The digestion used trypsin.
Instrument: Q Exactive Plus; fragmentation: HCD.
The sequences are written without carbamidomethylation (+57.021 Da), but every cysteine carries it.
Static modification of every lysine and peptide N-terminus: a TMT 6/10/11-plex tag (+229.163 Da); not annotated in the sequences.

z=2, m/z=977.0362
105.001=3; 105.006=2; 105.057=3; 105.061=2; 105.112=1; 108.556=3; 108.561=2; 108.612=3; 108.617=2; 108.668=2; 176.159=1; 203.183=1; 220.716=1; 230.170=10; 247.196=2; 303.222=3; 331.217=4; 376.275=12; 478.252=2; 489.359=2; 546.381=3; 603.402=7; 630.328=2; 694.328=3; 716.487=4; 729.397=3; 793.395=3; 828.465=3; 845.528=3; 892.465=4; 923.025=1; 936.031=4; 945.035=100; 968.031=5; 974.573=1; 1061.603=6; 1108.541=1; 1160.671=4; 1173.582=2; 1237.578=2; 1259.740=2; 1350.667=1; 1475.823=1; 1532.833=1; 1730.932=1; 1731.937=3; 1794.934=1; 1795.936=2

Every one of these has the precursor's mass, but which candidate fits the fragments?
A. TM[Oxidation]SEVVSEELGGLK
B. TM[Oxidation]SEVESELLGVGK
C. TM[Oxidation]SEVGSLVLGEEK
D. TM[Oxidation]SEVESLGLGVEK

A - TM[Oxidation]SEVVSEELGGLK. In terms of matched b and y ions, the counts are 19 for A, 8 for B, 8 for C and 8 for D.

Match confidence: almost certain
Matched peaks:
- 945.04: precursor-CH4SO++
- 376.28: y1
- 230.17: whole tag
- 603.40: y4
- 1061.60: y8
- 968.03: precursor-H2O++
- 716.49: y5
- 331.22: b1
- 1160.67: y9
- 892.47: b6
- 845.53: y6
- 546.38: y3
- 793.40: b5
- 828.47: b6-CH4SO
- 694.33: b4
- 729.40: b5-CH4SO
- 303.22: a1
- 630.33: b4-CH4SO
- 489.36: y2
- 1259.74: y10
- 1237.58: b9
- 478.25: b2
- 1173.58: b9-CH4SO
- 1108.54: b8
- 1475.82: y12
- 974.57: y7
- 1350.67: b10